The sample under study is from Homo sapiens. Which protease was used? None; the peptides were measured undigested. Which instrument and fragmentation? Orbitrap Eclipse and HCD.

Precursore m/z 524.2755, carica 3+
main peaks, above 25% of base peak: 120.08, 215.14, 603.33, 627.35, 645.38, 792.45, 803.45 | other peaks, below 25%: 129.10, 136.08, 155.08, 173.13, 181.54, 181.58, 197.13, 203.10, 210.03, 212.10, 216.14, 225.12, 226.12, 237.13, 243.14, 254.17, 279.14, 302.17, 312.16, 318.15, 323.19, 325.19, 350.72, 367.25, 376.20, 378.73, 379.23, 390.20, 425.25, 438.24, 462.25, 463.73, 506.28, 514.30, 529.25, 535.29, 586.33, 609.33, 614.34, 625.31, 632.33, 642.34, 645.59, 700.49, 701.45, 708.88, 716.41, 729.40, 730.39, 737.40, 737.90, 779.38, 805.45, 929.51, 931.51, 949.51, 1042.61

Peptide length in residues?
It contains 13 residues.

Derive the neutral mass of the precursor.
M = (m/z − 1.00728) × 3 = 1569.805 Da.

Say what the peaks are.
y2 +PY 279.14, y5 +PLR 645.38, y5^2 323.19, y6 +F 792.45, y7 +H 929.51, y8 +L 1042.61, y10^2 +PN 627.35, y11^2 +Y 708.88, y12^2 +G 737.40, b2 +PG 155.08, b3 +Y 318.15, b5 +PN 529.25, b6 +L 642.34, b7 +H 779.38, b7^2 390.20, b8^2 +F 463.73, b6-17 625.31, a6 614.34, PLR internal 367.25, immonium F 120.08, immonium Y 136.08, y12^2 13C 737.90

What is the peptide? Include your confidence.
PGYPNLHFPLRPY
How sure: near certain

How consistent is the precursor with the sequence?
Compared with the calculated m/z (524.2770), the error amounts to -2.9 ppm.